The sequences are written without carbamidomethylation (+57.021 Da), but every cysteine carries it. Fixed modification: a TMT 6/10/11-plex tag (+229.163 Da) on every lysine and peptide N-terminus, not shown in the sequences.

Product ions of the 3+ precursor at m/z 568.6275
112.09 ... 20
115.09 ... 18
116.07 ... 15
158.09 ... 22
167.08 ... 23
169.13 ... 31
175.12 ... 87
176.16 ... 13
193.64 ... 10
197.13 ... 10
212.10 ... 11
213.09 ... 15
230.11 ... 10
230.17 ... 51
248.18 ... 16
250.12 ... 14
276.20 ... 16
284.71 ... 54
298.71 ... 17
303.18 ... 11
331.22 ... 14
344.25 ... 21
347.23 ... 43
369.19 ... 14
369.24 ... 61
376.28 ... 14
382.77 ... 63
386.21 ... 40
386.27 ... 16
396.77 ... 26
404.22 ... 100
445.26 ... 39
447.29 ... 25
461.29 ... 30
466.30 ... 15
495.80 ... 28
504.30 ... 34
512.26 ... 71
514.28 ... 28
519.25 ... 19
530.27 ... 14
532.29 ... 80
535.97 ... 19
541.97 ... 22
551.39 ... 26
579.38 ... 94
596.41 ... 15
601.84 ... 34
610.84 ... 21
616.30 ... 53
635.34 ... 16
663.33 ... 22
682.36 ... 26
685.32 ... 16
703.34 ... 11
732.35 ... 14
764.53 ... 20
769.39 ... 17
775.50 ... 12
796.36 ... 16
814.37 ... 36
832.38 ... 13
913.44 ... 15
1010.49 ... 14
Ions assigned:
| m/z | ion |
|---|---|
| 175.12 | y1 |
| 303.18 | y2 |
| 404.22 | y3 |
| 519.25 | y4 |
| 616.30 | y5 |
| 386.27 | b1 |
| 193.64 | b1++ |
| 596.41 | b3 |
| 298.71 | b3++ |
| 347.23 | b4++ |
| 396.77 | b5++ |
| 461.29 | b6++ |
| 158.09 | y1-NH3 |
| 386.21 | y3-H2O |
| 685.32 | y6-H3PO4 |
| 814.37 | y7-H3PO4 |
| 913.44 | y8-H3PO4 |
| 1010.49 | y9-H3PO4 |
| 466.30 | b2-NH3 |
| 579.38 | b3-NH3 |
| 775.50 | b5-NH3 |
| 495.80 | b7-H3PO4++ |
| 601.84 | b9-H3PO4++ |
| 535.97 | parent-H3PO4+++ |
| 169.13 | int PV-CO |
| 197.13 | int PV |
| 212.10 | int TQ-H2O |
| 213.09 | int PD |
| 230.11 | int TQ |
| 112.09 | immonium R-NH3 |
| 230.17 | intact tag |
Sequence: RPLPVES[Phospho]PDTQR
Estimated confidence: 0.99
PTMs: phosphorylation on S7
Precursor error: +0.0 ppm
Intensity explained: 51%
Bond coverage: 10 of 11
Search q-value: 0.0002
Organism: Homo sapiens
Observed mass: 1702.861 Da
Residues whose order the peaks leave open: P2-L3

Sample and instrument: The sample was taken from Homo sapiens. Proteins were digested with trypsin. MS/MS acquired on Q Exactive.